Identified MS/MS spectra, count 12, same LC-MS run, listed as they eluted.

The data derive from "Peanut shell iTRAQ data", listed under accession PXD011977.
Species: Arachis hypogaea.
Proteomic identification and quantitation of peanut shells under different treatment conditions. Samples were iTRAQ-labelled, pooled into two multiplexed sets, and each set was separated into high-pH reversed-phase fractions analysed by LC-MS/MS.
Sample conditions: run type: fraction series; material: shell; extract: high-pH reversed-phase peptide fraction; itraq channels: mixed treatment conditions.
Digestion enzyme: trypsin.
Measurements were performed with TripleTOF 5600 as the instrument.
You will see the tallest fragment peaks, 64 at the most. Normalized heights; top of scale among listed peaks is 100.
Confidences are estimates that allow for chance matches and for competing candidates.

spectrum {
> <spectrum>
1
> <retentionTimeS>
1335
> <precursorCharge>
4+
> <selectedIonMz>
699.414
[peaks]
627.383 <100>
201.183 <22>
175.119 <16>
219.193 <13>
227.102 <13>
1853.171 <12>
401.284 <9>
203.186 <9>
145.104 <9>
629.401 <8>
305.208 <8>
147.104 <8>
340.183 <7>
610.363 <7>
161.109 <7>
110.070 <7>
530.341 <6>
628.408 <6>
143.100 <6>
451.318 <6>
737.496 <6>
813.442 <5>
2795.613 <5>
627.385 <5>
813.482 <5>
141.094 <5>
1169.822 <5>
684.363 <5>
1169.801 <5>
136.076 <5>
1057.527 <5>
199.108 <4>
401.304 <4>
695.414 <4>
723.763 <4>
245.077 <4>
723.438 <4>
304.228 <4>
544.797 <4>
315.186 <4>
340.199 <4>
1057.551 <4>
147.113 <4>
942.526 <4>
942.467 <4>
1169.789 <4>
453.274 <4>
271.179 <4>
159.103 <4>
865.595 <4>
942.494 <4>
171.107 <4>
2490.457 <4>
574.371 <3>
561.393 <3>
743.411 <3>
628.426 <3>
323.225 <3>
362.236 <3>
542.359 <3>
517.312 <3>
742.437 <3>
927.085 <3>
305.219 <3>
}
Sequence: [iTRAQ8plex]-K[iTRAQ8plex]K[iTRAQ8plex]PTLGSLDEADPELLR (confident)
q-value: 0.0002
Identified fragments: 627.383 (y5+); 175.119 (y1+); 1853.171 (b9+); 401.284 (y3+); 610.363 (y5-NH3+); 813.442 (y7+); 1169.822 (b2+); 1057.527 (y9+); 723.438 (b12+++); 453.274 (internal PELL); 271.179 (y2-NH3+); 942.494 (y8+); 2490.457 (b15-NH3+); 542.359 (b7+++); 927.085 (b9++)

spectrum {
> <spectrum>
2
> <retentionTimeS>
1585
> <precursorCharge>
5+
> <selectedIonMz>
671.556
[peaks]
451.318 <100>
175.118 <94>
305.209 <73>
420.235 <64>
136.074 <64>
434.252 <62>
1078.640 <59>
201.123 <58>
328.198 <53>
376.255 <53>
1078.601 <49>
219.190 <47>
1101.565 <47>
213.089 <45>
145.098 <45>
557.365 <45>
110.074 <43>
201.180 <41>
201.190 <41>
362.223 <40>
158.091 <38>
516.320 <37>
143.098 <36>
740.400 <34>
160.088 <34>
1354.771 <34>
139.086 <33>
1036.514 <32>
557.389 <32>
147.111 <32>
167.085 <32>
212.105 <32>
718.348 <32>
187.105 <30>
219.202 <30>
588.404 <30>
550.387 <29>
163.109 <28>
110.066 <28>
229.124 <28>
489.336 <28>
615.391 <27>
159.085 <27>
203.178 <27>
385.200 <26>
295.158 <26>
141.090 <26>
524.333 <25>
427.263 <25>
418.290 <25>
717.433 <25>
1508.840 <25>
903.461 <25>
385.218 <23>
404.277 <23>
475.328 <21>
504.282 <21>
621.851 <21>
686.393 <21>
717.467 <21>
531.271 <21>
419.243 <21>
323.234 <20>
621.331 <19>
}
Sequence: [iTRAQ8plex]-EK[iTRAQ8plex]PDYLATVDVDPNSPTYSEVIHR (fairly confident)
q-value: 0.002
Identified fragments: 175.118 (y1+); 305.209 (whole tag); 136.074 (Y immonium); 434.252 (b1+); 1078.640 (b4+); 1101.565 (y9+); 110.074 (H immonium); 158.091 (y1-NH3+); 740.400 (y6+); 1354.771 (b6+); 524.333 (y4+); 1508.840 (b8-H2O+); 903.461 (y7+)

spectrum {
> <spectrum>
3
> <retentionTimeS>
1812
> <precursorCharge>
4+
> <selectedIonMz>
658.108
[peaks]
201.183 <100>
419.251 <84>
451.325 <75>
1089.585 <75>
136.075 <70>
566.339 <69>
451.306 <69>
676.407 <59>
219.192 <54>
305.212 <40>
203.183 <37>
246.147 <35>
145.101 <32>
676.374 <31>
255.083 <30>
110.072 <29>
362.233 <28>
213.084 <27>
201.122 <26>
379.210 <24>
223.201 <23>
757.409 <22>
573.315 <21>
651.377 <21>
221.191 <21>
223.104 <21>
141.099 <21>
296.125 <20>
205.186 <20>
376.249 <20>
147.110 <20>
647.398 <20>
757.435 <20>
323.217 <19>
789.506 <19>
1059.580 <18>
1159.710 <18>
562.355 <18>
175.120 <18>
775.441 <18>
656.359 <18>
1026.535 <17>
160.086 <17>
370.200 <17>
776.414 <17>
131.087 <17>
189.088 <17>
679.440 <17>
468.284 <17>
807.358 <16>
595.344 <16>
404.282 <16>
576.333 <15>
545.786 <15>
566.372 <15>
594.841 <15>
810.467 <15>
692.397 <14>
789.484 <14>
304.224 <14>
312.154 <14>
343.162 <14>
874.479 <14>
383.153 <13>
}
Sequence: [iTRAQ8plex]-TVGNIVTGDDAQTQFVIDK[iTRAQ8plex] (fairly confident)
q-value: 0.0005
Identified fragments: 451.325 (y1+); 566.339 (y2+); 676.407 (b4+); 562.355 (b3+); 679.440 (y3+); 789.484 (b5+)

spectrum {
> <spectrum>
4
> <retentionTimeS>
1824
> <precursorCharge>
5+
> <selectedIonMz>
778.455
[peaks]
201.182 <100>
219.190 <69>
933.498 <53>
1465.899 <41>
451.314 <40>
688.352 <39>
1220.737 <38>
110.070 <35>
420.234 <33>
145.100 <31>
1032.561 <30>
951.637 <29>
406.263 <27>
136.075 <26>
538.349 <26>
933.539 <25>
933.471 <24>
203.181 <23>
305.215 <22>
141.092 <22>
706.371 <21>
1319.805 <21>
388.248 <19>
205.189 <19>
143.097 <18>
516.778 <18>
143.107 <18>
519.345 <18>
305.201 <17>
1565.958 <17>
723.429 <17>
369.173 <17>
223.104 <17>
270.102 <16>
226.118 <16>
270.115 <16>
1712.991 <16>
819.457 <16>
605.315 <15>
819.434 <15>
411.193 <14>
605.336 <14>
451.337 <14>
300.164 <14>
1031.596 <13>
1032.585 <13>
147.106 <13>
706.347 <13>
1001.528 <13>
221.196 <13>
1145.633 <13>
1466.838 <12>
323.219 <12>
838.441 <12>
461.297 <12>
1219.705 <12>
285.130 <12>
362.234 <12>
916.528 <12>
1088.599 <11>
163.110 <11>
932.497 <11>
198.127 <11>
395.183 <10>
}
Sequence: [iTRAQ8plex]-TLK[iTRAQ8plex]PGDVFVFPQGQLHFQVNSGK[iTRAQ8plex]K[iTRAQ8plex] (fairly confident)
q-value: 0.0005
Identified fragments: 451.314 (y1+); 1220.737 (b6+); 110.070 (H immonium); 951.637 (b3+); 406.263 (b1+); 1319.805 (b7+); 519.345 (b2+); 1565.958 (b9+); 1712.991 (b10+); 1031.596 (y13-NH3++); 916.528 (b19+++); 1088.599 (y14++)

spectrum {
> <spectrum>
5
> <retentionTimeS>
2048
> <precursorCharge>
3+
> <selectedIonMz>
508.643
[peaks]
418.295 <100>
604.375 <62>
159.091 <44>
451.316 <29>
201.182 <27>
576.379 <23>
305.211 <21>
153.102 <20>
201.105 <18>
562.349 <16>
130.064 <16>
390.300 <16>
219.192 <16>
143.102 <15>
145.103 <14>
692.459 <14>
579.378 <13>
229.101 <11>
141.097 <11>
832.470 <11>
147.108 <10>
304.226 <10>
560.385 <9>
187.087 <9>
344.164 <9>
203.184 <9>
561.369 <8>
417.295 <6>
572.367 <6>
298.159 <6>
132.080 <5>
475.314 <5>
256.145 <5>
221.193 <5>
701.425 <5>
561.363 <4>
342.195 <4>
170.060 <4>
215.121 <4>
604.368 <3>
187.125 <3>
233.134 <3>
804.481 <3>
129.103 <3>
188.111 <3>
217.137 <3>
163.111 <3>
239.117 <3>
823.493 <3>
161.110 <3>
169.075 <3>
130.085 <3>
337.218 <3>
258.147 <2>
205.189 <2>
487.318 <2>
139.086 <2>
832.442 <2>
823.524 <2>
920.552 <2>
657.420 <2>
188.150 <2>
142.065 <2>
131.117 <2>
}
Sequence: [iTRAQ8plex]-LWPMLQK[iTRAQ8plex] (confident)
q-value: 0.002
Identified fragments: 418.295 (b1+); 604.375 (b2+); 159.091 (W immonium); 451.316 (y1+); 576.379 (a2+); 305.211 (whole tag); 201.105 (internal PM-CO); 562.349 (y2-NH3+); 390.300 (a1+); 692.459 (y3+); 579.378 (y2+); 229.101 (internal PM); 832.470 (b4+); 701.425 (b3+); 561.363 (y2-H2O+); 823.493 (y4+); 920.552 (y5+)

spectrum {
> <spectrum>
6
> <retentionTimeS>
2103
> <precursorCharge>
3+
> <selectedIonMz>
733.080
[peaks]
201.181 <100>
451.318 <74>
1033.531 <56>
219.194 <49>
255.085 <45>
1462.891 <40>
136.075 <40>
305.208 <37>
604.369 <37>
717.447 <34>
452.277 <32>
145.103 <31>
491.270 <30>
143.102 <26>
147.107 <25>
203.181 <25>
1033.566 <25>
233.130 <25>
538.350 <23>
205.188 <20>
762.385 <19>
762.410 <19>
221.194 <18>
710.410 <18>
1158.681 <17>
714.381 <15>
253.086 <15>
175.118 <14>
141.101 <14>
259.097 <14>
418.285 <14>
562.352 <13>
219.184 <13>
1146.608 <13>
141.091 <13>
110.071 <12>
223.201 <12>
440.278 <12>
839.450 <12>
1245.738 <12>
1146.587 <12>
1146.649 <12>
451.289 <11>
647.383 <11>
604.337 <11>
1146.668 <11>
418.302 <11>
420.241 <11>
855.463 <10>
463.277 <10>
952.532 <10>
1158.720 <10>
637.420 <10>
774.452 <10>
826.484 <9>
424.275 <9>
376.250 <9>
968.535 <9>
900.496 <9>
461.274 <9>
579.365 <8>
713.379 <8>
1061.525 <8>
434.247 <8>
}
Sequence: [iTRAQ8plex]-GELIGGSDIVLEMQK[iTRAQ8plex] (confident)
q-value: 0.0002
Identified fragments: 451.318 (y1+); 1033.531 (b8+); 305.208 (whole tag); 604.369 (b3+); 717.447 (b4+); 491.270 (b2+); 710.410 (y3+); 562.352 (y2-NH3+); 839.450 (y4+); 1146.649 (b9+); 1146.668 (y7-H2O+); 420.241 (y4++); 463.277 (a2+); 952.532 (y5+); 774.452 (b5+); 900.496 (b7-H2O+); 579.365 (y2+)

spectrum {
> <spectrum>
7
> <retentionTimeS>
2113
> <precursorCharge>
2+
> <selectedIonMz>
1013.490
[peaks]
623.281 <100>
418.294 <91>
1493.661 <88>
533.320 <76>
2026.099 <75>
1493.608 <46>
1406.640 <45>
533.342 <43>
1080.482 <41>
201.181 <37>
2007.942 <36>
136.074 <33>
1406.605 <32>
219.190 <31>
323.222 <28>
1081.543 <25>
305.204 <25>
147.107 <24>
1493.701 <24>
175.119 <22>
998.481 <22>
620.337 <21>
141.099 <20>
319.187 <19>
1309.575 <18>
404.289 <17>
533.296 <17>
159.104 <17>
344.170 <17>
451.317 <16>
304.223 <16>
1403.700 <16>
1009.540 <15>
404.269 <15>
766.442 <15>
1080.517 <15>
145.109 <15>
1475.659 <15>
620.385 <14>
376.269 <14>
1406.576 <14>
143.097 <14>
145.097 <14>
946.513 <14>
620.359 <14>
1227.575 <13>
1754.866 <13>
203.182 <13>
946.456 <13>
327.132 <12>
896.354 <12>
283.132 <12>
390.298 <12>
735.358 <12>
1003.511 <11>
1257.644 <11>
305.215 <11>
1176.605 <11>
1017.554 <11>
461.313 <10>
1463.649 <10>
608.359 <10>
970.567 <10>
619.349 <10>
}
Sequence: [iTRAQ8plex]-IDSPGGDALASDMMWR (fairly confident)
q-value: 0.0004
Identified fragments: 623.281 (y4+); 418.294 (b1+); 1493.661 (y14+); 533.320 (b2+); 1080.482 (y9+); 1406.605 (y13+); 175.119 (y1+); 1309.575 (y12+); 344.170 (y2-NH3+); 1403.700 (b12+); 1475.659 (y14-H2O+); 620.359 (b3+); 327.132 (internal PGGD); 390.298 (a1+); 305.215 (whole tag)

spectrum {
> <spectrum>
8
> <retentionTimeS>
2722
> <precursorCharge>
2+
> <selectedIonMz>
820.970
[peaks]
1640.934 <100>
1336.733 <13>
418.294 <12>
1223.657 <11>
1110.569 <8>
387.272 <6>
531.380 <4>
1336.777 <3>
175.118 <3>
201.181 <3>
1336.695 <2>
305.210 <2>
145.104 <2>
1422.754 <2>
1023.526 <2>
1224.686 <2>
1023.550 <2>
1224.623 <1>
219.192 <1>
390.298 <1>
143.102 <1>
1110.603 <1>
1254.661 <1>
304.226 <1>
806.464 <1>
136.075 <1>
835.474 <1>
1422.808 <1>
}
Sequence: [iTRAQ8plex]-LISGMYLGDIVR (fairly confident)
Identified fragments: 1640.934 (parent+); 418.294 (b1+); 1223.657 (y11+); 1110.569 (y10+); 387.272 (y3+); 531.380 (b2+); 175.118 (y1+); 305.210 (whole tag); 1023.526 (y9+); 390.298 (a1+); 1254.661 (b9+); 806.464 (b5+); 136.075 (Y immonium); 835.474 (y7+)

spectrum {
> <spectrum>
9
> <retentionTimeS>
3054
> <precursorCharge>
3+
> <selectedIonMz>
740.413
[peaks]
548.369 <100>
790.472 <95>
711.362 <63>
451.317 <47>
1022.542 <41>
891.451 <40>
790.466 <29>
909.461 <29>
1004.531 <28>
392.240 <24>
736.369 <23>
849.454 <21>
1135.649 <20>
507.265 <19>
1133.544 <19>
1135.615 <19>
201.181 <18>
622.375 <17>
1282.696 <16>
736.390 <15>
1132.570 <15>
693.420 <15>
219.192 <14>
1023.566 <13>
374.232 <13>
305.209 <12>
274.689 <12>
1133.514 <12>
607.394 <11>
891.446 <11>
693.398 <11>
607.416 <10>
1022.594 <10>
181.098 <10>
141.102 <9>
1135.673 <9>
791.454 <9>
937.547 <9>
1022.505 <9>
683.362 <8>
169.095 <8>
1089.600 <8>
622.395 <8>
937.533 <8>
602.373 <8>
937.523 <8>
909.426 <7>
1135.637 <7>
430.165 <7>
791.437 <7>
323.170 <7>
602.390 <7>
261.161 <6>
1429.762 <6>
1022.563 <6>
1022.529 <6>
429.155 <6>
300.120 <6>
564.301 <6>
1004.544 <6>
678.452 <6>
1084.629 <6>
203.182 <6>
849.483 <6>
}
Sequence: [iTRAQ8plex]-SDGFPTLLFFPAGNK[iTRAQ8plex] (confident)
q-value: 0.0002
Identified fragments: 790.472 (y5+); 711.362 (b4+); 451.317 (y1+); 1022.542 (b7+); 891.451 (b6-H2O+); 909.461 (b6+); 1004.531 (b7-H2O+); 392.240 (b1+); 507.265 (b2+); 622.375 (y3+); 1282.696 (b9+); 693.420 (y4+); 141.102 (internal PA-CO); 937.547 (y6+); 683.362 (a4+); 169.095 (internal PA); 1135.637 (b8+); 261.161 (internal LF); 1429.762 (b10+); 564.301 (b3+)

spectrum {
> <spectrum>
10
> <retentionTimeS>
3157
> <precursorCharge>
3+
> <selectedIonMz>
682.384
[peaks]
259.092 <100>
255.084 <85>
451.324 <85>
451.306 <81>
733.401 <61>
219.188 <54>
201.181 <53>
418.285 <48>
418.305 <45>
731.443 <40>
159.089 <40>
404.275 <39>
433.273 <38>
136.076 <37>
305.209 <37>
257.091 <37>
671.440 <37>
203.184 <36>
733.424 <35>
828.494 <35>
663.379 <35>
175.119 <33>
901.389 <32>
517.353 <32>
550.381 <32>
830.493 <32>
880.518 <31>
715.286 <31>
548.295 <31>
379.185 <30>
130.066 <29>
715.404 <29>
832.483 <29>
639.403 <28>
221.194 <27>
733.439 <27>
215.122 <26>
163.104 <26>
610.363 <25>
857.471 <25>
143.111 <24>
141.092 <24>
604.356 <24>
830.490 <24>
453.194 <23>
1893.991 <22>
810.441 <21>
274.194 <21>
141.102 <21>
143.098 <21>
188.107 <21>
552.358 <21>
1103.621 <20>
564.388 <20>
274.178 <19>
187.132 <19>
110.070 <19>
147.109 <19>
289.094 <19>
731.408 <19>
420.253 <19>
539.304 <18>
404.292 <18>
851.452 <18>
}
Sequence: [iTRAQ8plex]-GAIGQVC[Carbamidomethyl]QVIGAVVDVR (fairly confident)
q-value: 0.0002
Identified fragments: 731.443 (b5+); 433.273 (b2+); 828.494 (y8+); 175.119 (y1+); 830.493 (b6+); 715.404 (y7+)

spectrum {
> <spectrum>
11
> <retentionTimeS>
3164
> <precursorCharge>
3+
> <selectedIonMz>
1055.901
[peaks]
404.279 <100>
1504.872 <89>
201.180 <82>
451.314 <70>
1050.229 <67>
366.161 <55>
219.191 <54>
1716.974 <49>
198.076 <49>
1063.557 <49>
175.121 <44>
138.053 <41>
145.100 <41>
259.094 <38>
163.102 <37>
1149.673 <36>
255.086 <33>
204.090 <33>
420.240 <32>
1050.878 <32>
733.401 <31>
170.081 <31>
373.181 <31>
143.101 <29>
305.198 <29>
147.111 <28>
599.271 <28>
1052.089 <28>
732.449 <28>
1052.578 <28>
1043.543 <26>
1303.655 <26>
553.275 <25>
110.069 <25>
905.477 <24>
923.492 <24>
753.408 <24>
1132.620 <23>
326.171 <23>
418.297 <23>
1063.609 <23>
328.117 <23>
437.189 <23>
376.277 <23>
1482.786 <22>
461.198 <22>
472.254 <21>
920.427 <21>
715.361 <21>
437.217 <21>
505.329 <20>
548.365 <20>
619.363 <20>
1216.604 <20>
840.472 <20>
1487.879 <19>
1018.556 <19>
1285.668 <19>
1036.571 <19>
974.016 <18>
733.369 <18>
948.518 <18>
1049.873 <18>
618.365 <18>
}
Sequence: [iTRAQ8plex]-VTNLSEDTREPDLLELFRPFGAVSR (confident)
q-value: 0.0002
Identified fragments: 404.279 (b1+); 1504.872 (y13+); 1050.229 (parent-NH3+++); 1716.974 (y15+); 1063.557 (b7+); 175.121 (y1+); 1149.673 (y10+); 733.401 (y7+); 373.181 (internal DTR); 1052.089 (y18++); 732.449 (b4+); 1043.543 (y18-NH3++); 1303.655 (b9-NH3+); 923.492 (y16++); 1132.620 (y10-NH3+); 326.171 (internal PDL); 472.254 (y5-NH3+); 505.329 (b2+); 619.363 (b3+); 1018.556 (y9-H2O+); 1036.571 (y9+); 948.518 (b6+)

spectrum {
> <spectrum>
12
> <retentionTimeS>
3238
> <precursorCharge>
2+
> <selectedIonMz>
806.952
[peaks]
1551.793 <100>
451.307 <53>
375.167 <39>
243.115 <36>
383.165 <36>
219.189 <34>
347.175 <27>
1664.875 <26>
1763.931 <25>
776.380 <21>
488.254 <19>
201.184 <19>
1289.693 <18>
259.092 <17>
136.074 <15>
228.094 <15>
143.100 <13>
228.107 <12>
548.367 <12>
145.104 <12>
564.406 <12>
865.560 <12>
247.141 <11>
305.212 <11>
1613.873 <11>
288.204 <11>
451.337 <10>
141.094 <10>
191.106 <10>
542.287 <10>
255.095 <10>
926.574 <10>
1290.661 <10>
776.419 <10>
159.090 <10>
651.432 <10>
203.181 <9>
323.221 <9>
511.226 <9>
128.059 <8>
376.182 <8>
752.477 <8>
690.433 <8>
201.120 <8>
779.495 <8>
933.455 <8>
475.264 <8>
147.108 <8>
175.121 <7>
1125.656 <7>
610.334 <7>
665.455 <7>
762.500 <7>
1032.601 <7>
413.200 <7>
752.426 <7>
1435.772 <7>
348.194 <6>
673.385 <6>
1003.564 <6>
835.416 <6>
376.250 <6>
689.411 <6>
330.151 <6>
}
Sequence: [Acetyl]-ANFLAQFQSIK[iTRAQ8plex] (confident)
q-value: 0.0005
Identified fragments: 375.167 (b3+); 347.175 (a3+); 488.254 (b4+); 228.094 (b2+); 564.406 (y2+); 305.212 (whole tag); 926.574 (y5+); 651.432 (y3+); 779.495 (y4+); 1125.656 (y7+)